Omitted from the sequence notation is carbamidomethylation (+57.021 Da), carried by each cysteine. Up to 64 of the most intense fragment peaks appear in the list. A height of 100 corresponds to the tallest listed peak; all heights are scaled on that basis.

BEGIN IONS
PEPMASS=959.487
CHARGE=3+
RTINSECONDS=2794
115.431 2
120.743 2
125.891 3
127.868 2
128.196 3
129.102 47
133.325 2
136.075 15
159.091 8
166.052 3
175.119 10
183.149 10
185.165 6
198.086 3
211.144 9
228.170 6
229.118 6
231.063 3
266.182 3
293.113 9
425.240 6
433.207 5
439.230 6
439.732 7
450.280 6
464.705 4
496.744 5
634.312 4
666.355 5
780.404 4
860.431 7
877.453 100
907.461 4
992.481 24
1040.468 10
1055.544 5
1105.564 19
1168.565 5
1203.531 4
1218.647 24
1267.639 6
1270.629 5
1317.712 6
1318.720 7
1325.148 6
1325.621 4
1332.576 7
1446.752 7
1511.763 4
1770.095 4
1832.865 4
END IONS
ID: VKPLVDENGWEYEVLLDPNSEFKR - confident
Modified residues: none; Chemical formula: C131H198N32O41; Backbone bonds with an ion: 12 of 23; Measured neutral mass: 2875.439 Da; Order not fixed by the main ion series: V1-K2, P3-E11, S20-E21, F22-K23
Fragment annotation: y1 at 175.119, y3 at 450.280, y5 at 666.355, y6 at 780.404, y7 at 877.453, y7^2 at 439.230, y8 at 992.481, y8^2 at 496.744, y9 at 1105.564, y10 at 1218.647, y11 at 1317.712, y12 at 1446.752, y22^2 at 1325.148, b2 at 228.170, b11 at 1267.639, b11^2 at 634.312, y7-NH3 at 860.431, b2-NH3 at 211.144, b8-NH3^2 at 439.732, internal EV at 229.118, internal EY at 293.113, internal PLVD at 425.240, imm. Y at 136.075, imm. W at 159.091, y11 M+1 at 1318.720

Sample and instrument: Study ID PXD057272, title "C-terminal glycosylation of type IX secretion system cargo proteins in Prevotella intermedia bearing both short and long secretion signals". Sampled organism(s): Prevotella intermedia ATCC 25611 = DSM 20706. Sample conditions: strain: ATCC 25611; medium: brain-heart infusion and tryptic soy broth with hemin, vitamin K and cysteine; time: 24 h growth. Peptides were generated by digestion with trypsin. Instrument used: Orbitrap Fusion Lumos.